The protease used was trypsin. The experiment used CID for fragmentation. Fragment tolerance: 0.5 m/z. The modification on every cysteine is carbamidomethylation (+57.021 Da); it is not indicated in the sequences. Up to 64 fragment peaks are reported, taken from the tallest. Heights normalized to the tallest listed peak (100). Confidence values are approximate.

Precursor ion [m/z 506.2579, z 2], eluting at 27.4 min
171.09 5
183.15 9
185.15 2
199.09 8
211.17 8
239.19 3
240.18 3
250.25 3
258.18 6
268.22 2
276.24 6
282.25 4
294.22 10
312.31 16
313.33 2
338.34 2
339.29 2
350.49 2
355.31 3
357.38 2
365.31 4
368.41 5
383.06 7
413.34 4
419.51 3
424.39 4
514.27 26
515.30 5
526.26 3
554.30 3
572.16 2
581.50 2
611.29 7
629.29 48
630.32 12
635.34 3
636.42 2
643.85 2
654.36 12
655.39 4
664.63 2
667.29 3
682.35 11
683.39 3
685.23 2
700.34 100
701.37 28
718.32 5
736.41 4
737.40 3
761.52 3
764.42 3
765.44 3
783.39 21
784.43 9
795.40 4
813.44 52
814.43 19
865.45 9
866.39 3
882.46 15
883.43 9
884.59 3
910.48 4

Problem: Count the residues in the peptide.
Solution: Residue count: 9.

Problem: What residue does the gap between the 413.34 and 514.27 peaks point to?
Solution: A difference of 100.93 is observed; it matches threonine (T), residue mass 101.05.

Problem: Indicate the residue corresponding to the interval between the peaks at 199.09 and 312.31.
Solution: Subtraction gives 113.22, which matches the residue mass of leucine or isoleucine (L/I) (113.08).

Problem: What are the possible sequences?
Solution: {"TPLADTHEK": "confident, 99%"}

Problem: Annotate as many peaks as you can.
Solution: a2 (171.09), b2 (199.09), y2-H2O (258.18), y2 (276.24), b3-H2O (294.22), b3 (312.31), b4-H2O (365.31), y3 (413.34), y4 (514.27), y4 iso1 (515.30), y5-H2O (611.29), y5 (629.29), y5 iso1 (630.32), y6-H2O (682.35), y6 (700.34), y6 iso1 (701.37), b7-H2O (718.32), b7 (736.41), b7 iso1 (737.40), y7-H2O (795.40), y7 (813.44), y7 iso1 (814.43), b8 (865.45), b8 iso1 (866.39), y8 (910.48)

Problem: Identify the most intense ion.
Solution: m/z 700.34 is due to y6, that is, the last 6 residues (ADTHEK), charge 1+.

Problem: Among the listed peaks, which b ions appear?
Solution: b2, b3, b7 and b8.

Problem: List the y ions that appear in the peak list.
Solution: y2, y3, y4, y5, y6, y7 and y8.

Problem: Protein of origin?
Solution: Aminomethyltransferase (gcvT, Q6MQ03, Bdellovibrio bacteriovorus), residues 4 to 12.